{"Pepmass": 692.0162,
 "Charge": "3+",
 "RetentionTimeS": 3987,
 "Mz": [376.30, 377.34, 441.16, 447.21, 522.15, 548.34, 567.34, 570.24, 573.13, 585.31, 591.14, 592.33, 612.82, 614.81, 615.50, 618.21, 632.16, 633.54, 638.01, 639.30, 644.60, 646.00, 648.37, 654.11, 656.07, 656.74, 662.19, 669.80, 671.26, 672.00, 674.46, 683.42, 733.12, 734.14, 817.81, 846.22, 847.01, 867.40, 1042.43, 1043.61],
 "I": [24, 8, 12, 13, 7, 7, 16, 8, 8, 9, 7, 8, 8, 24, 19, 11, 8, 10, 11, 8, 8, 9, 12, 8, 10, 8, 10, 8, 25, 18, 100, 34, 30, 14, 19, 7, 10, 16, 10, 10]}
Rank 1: (+229.16)-NVEDIELWLYEVEGH [90%]
Modifications: a TMT 6/10/11-plex tag on the N-terminus; Elemental formula: C92[13C]4H141N20[15N]O30; Calculated monoisotopic mass: 2073.0258 Da; Mass error: +0.5 ppm; Bonds covered: 8 of 14; Protein: Spectrin alpha chain, non-erythrocytic 1 (SPTAN1, Q13813); Position in protein: 686-700; Taxon: Homo sapiens; Residues the ladder does not order: N1-I5, E13-H15
Explained peaks:
| m/z | ion |
|---|---|
| 441.16 | y4 |
| 522.15 | b7++ |
| 570.24 | y5 |
| 573.13 | y9++ |
| 614.81 | b8++ |
| 638.01 | y10++ |
| 671.26 | b9++ |
| 733.12 | y6 |
| 734.14 | y6 isotope |
| 817.81 | b11++ |
| 846.22 | y7 |
| 867.40 | b12++ |
| 1042.43 | b7 |

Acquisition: Taxon: Homo sapiens. Proteins were subjected to digestion with trypsin. Tandem mass spectra were obtained by CID. Expect fragment mass errors of up to 0.5 m/z.